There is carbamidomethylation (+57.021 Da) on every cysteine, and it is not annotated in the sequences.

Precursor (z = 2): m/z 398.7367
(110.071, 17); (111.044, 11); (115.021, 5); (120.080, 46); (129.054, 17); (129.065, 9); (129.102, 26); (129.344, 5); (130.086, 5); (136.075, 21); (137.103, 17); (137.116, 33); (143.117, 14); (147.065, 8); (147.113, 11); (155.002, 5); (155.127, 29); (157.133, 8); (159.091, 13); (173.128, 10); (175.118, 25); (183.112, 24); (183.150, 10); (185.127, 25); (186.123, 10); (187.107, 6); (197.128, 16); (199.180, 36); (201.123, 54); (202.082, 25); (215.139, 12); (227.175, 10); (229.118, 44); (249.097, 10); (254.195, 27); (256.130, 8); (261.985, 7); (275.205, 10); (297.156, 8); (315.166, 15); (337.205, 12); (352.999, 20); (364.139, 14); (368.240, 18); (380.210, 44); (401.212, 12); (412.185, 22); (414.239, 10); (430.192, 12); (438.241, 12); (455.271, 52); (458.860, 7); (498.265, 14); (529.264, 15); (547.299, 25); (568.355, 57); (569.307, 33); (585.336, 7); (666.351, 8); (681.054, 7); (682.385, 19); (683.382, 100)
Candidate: LDISNVK[Label:13C(6)15N(2)], probability 70%; IDISNVK[Label:13C(6)15N(2)], probability 30%
Precursor neutral mass: 795.459 Da
Matched peaks for the first candidate: {"155.127": "y1", "254.195": "y2", "368.240": "y3", "455.271": "y4", "568.355": "y5", "683.382": "y6", "229.118": "b2", "137.116": "y1-H2O", "438.241": "y4-NH3", "666.351": "y6-NH3", "201.123": "a2", "297.156": "ISN-H2O internal", "315.166": "ISN internal", "430.192": "DISN internal"}

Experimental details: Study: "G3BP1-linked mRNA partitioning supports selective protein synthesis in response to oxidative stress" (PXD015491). The sample derives from Homo sapiens. Sample conditions: strain: PC-3; material: cells; extract: streptavidin pull-down of APEX-biotinylated proteins; silac mix: light empty-vector APEX control and heavy APEX-G3BP1. enzyme=trypsin. Data were collected with HCD fragmentation on Orbitrap Fusion Lumos.